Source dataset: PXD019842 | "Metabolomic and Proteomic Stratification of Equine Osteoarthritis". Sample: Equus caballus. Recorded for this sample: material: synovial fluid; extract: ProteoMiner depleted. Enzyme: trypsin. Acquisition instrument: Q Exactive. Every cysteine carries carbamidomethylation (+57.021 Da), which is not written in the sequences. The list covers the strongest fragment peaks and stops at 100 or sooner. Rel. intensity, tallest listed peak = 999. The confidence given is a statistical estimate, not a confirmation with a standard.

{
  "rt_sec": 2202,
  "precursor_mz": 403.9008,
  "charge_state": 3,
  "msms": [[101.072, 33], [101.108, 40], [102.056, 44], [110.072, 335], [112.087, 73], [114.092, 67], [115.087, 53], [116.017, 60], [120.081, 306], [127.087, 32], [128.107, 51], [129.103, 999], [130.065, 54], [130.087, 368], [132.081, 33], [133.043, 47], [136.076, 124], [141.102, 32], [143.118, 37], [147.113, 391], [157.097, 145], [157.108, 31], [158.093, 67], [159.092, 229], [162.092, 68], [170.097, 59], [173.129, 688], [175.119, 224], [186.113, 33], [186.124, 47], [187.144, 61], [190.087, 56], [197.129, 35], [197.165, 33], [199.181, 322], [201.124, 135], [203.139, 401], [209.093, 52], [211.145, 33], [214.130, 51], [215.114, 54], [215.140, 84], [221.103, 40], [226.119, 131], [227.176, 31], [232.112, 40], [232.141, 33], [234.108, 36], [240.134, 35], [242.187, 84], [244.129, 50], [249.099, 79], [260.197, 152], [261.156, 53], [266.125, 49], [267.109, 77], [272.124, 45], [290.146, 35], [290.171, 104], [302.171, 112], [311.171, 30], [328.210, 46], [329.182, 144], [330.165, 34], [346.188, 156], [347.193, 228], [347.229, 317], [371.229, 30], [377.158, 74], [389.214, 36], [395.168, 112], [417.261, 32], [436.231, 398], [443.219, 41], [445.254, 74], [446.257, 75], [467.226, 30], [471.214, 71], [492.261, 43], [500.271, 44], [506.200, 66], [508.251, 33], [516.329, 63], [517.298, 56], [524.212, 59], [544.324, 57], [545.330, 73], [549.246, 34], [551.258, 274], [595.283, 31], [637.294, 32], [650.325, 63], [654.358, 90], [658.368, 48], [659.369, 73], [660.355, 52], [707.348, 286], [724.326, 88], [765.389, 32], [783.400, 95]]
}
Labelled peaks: y1+ = 147.113, y2+ = 260.197, y4+ = 517.298, y5+ = 654.358, y6+ = 783.400, y8++ = 492.261, b2+ = 227.176, y1-H2O+ = 129.103, y1-NH3+ = 130.087, y2-H2O+ = 242.187, y3-H2O+ = 371.229, y4-NH3+ = 500.271, y6-H2O+ = 765.389, a2+ = 199.181, int. SIE = 330.165, int. EHQ-H2O = 377.158, int. EHQ = 395.168, int. SIEH = 467.226, int. IEHQ = 508.251, int. EHQE = 524.212, Q immonium = 101.072, K immonium = 101.108, E immonium = 102.056, H immonium = 110.072
Candidates:
* LISIEHQEIK (very high, 99%)
Mods: none; Elemental formula: C54H92N14O17; Calculated mass: 1208.6765 Da; Precursor mass error: +3.4 ppm; Explained intensity: 32%; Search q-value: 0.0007; Source protein: Interferon-induced very large GTPase 1 (A0A3Q2GUH9); Location: 126-135; Measured neutral mass: 1208.681 Da; Order not shown by the fragments: S3-I4, Q7-E8